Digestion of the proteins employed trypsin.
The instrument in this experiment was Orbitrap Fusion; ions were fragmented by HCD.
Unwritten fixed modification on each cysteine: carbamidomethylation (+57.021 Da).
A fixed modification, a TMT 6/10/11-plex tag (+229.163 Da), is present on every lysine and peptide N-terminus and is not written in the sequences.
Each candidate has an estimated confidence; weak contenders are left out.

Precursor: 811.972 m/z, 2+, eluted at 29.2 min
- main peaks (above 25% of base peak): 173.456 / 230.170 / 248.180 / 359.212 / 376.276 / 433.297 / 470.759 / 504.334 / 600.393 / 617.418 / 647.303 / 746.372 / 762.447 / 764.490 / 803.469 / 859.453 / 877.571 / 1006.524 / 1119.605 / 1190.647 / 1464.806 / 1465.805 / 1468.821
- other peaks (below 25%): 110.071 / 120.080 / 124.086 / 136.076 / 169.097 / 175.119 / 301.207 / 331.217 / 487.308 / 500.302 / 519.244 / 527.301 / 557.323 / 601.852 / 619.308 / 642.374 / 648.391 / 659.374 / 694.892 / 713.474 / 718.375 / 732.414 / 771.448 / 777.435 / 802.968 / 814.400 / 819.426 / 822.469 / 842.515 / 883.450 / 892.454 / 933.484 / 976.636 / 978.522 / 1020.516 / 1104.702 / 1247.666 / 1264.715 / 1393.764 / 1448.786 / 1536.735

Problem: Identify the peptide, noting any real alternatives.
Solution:
1. ECQVLFLAGK | 0.99

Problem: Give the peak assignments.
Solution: {"230.170": "tag ion", "859.453": "b5", "746.372": "b4", "376.276": "y1", "504.334": "y3", "877.571": "y6", "647.303": "b3", "1119.605": "b7", "1006.524": "b6", "433.297": "y2", "764.490": "y5", "617.418": "y4", "803.469": "p-H2O^2+i", "1190.647": "b8", "359.212": "b1", "600.393": "y4-NH3", "1264.715": "y9", "802.968": "p-H2O^2", "519.244": "b2", "976.636": "y7", "487.308": "y3-NH3", "718.375": "a4", "619.308": "a3", "120.080": "immonium F", "1104.702": "y8", "331.217": "a1", "1247.666": "b9", "978.522": "a6"}

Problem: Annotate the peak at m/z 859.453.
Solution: That peak, m/z 859.453, is b5: the first 5 residues (ECQVL), charge 1+.

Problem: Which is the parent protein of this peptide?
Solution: E3 ubiquitin-protein ligase UBR2 (UBR2, Q8IWV8), residues 1678 to 1687.

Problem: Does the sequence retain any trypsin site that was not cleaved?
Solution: None.

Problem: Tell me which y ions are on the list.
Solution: y1, y2, y3, y4, y5, y6, y7, y8 and y9.